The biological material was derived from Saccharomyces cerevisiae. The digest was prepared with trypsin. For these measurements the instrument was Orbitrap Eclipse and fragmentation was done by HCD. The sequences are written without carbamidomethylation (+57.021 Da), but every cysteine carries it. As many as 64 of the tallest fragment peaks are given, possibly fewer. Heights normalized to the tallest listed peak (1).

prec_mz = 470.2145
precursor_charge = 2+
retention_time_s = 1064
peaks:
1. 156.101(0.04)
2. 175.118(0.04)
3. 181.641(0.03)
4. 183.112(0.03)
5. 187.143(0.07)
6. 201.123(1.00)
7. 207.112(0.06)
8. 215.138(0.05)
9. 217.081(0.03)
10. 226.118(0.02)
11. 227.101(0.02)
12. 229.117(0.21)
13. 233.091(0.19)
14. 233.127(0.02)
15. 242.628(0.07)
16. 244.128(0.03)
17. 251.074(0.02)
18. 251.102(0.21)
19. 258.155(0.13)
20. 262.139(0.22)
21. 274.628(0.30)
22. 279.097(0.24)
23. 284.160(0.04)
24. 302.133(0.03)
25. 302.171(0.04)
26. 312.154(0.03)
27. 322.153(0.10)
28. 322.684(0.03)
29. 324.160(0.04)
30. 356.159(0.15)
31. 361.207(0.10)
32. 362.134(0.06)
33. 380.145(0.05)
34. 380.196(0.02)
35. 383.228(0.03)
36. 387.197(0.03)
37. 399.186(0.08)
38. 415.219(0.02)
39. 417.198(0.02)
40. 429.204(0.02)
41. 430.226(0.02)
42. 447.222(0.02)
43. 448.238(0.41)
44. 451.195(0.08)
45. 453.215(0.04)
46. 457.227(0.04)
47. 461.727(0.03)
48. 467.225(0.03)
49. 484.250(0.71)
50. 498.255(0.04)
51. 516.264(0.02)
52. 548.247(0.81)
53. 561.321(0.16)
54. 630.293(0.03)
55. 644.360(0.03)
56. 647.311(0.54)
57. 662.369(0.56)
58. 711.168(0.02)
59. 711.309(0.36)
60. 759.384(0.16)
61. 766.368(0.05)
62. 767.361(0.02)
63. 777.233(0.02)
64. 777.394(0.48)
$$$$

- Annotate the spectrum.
  175.118 [y1] | 322.153 [y2] | 451.195 [y3] | 548.247 [y4] | 274.628 [y4++] | 711.309 [y5] | 356.159 [y5++] | 229.117 [b2] | 258.155 [y2-CH4SO] | 387.197 [y3-CH4SO] | 484.250 [y4-CH4SO] | 242.628 [y4-CH4SO++] | 647.311 [y5-CH4SO] | 324.160 [y5-CH4SO++] | 201.123 [a2]

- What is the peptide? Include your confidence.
    DIYPEM[Oxidation]R [98%]

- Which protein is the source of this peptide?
  Dipeptidyl aminopeptidase B (DAP2, P18962), residues 284 to 290.

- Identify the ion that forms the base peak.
  mz=201.123; ion=a2; description=the first 2 residues (DI), charge 1+, minus CO

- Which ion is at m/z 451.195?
  m/z 451.195, ion y3, the last 3 residues (EMR), charge 1+.

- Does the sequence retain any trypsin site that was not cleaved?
  It has none.